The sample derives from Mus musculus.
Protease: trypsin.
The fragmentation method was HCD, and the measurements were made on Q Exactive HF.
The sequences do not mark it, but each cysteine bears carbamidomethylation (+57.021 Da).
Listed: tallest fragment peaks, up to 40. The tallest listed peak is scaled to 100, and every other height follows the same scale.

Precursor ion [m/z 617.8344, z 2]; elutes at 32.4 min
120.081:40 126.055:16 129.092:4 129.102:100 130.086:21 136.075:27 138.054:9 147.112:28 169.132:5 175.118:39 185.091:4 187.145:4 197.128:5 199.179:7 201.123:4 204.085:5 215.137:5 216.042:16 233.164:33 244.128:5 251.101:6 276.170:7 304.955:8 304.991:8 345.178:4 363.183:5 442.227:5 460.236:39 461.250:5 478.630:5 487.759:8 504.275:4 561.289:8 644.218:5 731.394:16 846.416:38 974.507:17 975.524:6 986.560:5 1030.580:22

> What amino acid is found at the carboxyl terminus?
K, that is, lysine.

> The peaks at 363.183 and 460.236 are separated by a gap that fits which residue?
The observed gap, 97.053, agrees with the residue mass of proline (P), 97.053.

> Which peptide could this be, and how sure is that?
* IFKDLGTPSEK, confident, 99%

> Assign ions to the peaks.
147.112 = y1; 363.183 = y3; 460.236 = y4; 561.289 = y5; 731.394 = y7; 846.416 = y8; 974.507 = y9; 487.759 = y9^2; 504.275 = b4; 129.102 = y1-H2O; 130.086 = y1-NH3; 345.178 = y3-H2O; 442.227 = y4-H2O; 233.164 = a2; 185.091 = int PS; 244.128 = int KD; 276.170 = int FK; 120.081 = imm(F)